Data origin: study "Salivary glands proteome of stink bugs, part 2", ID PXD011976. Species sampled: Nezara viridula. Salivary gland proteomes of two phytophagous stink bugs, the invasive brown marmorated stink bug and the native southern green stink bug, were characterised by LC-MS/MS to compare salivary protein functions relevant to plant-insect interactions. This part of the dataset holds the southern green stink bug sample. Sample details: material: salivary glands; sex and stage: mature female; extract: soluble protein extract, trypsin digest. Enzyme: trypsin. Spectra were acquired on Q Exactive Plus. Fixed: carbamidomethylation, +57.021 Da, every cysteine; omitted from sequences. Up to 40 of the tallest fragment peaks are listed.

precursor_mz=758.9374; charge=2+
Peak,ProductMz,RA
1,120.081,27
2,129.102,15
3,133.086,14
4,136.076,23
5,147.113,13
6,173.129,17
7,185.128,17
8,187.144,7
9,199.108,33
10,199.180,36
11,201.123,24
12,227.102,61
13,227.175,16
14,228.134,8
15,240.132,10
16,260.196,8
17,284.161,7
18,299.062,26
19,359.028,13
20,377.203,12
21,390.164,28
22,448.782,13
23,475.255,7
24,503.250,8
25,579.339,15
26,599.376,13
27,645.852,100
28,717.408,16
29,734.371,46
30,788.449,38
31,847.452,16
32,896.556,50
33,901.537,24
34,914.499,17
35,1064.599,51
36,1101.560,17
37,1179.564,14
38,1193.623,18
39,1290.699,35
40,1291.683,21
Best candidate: ILPEYLAQLVTEK, probability 0.99
Error: +3.6 ppm; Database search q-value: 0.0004; Protein's organism: Nezara viridula; Measured neutral mass: 1515.860 Da; Order not fixed by the main ion series: P3-E4, Q8-V10, T11-E12
Assignments:
645.852 → y11++
227.102 → int(PE)
1064.599 → y9
788.449 → y7
199.180 → a2
1290.699 → y11
199.108 → int(PE-CO)
390.164 → int(PEY)
901.537 → y8
201.123 → int(VT)
136.076 → imm. Y
173.129 → int(VT-CO)
185.128 → int(LA)
717.408 → y6
227.175 → b2
129.102 → y1-H2O
147.113 → y1
377.203 → y3
503.250 → int(LPEY)